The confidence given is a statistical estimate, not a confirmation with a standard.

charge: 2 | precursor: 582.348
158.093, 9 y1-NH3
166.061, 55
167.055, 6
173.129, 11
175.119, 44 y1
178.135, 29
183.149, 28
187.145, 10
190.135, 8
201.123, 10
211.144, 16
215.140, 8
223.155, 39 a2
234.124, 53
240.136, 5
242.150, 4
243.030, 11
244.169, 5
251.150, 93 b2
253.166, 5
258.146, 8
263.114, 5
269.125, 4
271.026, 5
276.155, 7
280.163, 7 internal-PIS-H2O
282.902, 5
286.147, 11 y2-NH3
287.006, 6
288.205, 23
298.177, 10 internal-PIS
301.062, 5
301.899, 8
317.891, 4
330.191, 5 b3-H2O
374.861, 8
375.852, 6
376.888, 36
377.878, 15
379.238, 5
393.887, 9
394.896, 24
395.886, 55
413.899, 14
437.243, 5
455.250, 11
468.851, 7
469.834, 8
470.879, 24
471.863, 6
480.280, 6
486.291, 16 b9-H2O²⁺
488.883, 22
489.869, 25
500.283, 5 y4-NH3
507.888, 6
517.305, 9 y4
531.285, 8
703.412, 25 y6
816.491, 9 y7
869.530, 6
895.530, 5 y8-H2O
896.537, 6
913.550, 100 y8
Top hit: LHPISVTLQR, 99%
Elemental formula: C52H90N16O14; Theoretical neutral mass: 1162.6822 Da; Cleavages seen: 5 of 9; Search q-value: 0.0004; Precursor neutral mass: 1162.681 Da; Stretches of unproven order: L1-H2, S5-V6, T7-Q9

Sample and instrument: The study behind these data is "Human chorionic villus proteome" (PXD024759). Species sampled: Homo sapiens. Conditions of this sample: material: chorionic villus. Proteolytic enzyme: trypsin. Instrument: Q Exactive.